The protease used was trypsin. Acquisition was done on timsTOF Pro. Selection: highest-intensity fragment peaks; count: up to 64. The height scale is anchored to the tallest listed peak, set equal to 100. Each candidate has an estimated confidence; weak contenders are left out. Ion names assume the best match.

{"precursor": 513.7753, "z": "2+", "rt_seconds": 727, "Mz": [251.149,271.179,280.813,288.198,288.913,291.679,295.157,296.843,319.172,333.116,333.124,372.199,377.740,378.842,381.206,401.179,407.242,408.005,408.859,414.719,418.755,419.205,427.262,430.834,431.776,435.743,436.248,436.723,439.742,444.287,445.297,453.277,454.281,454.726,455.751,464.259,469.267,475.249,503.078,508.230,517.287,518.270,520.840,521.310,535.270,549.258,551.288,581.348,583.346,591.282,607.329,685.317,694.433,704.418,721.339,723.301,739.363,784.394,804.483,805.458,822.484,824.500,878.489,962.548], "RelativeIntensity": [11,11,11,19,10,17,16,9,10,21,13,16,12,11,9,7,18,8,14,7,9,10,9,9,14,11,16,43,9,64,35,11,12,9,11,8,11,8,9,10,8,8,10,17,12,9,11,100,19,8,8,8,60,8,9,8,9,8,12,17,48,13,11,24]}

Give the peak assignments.
y2 288.198; y4 444.287; y5 581.348; y6 694.433; y7 822.484; b3 333.124; b7 739.363; y2-NH3 271.179; y4-NH3 427.262; y7-NH3 805.458; b7-H2O 721.339

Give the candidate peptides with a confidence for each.
GM[Oxidation]QLHGVLR (high)

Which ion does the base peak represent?
m/z 581.348 represents y5, namely the last 5 residues (HGVLR), charge 1+.